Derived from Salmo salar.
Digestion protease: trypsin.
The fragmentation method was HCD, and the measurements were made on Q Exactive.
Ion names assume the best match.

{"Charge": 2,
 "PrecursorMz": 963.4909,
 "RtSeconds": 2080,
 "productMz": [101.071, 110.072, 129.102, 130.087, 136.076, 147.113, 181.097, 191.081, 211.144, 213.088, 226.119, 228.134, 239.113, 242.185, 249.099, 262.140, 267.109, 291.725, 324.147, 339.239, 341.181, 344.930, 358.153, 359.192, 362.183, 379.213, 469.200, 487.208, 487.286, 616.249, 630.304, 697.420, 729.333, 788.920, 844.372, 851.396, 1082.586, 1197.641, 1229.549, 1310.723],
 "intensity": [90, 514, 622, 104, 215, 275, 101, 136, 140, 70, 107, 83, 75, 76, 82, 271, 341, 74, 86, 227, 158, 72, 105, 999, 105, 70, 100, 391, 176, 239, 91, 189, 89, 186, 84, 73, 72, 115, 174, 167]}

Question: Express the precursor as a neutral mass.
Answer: The value is 1924.967 Da, the product of (m/z − 1.00728) and 2.

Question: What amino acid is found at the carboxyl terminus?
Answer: Lysine, K.

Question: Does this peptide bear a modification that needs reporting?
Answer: Modifications to report: none.

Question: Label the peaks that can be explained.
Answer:
y(1) +K 147.113
y(2) +D 262.140
y(3) +P 359.192
y(4) +K 487.286
y(6) +PL 697.420
y(11) 1197.641
y(12) +I 1310.723
y(14)^2 +HE 788.920
b(3) +YWH 487.208
b(4) +E 616.249
b(5) +I 729.333
b(6) +D 844.372
b(10) 1229.549
y(1)-18 129.102
y(1)-17 130.087
y(3)-18 341.181
b(3)-18 469.200
PL internal 211.144
PD internal 213.088
LN internal 228.134
HE-28 internal 239.113
LK internal 242.185
HE-18 internal 249.099
HE internal 267.109
WH internal 324.147
PLK internal 339.239
Imm-H 110.072
Imm-Y 136.076

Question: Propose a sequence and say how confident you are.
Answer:
1. YWHEIDASLNPLKPDK (99%)

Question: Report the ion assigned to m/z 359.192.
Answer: m/z 359.192 = y(3); the last 3 residues (PDK), charge 1+.

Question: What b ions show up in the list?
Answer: b3, b4, b5, b6 and b10.

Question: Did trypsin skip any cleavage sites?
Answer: None were missed.

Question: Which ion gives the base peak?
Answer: The ion y(3) gives the peak at m/z 359.192; it corresponds to the last 3 residues (PDK), charge 1+.